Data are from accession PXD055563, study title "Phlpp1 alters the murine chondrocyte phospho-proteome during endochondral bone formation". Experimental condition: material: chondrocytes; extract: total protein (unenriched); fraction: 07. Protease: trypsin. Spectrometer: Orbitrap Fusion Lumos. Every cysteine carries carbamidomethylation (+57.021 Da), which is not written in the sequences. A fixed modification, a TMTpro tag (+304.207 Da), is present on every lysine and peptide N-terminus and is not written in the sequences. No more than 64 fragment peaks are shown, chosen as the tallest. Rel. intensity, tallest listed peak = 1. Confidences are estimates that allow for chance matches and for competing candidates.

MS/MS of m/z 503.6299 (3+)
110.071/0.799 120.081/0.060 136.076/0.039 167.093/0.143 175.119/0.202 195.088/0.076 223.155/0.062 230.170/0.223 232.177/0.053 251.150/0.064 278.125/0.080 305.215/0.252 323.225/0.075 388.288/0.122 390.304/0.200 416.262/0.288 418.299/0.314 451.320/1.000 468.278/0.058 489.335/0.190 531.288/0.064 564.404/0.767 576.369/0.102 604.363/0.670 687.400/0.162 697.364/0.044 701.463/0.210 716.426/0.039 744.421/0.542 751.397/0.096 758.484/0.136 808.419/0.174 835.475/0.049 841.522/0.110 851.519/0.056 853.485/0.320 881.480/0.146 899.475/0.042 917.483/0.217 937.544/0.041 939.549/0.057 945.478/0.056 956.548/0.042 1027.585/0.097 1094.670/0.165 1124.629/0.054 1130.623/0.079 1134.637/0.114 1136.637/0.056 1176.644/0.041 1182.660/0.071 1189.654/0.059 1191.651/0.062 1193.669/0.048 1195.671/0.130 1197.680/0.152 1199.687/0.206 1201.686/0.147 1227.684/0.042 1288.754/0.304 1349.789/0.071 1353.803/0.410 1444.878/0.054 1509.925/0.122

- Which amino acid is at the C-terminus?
  Lysine, symbol K.

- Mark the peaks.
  {"y1": 451.320, "immonium H": 110.071, "y2": 564.404, "b3": 604.363, "b5-CH4SO": 744.421, "b1": 418.299, "whole tag": 305.215, "a6": 917.483, "y3": 701.463, "a1": 390.304, "b2": 489.335, "b5": 808.419, "b4-CH4SO": 687.400, "b6-CH4SO": 881.480, "int. GH-CO": 167.093, "y4": 758.484, "y5-CH4SO": 841.522, "a3": 576.369, "y7-CH4SO": 1027.585, "b4": 751.397, "int. GH": 195.088, "int. HL": 251.150, "int. HL-CO": 223.155, "b6": 945.478, "y6-CH4SO": 956.548}

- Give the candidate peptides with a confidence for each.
  IADM(+15.99)GHLK
Chance of being right: 99%

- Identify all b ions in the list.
  b1, b2, b3, b4, b5 and b6.

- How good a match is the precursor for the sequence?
  The mass error is +0.1 ppm, as the calculated m/z is 503.6299.

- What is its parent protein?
  Polypeptide N-acetylgalactosaminyltransferase 5 (Galnt5, Q8C102), residues 275 to 282 (shared; other genes: 1).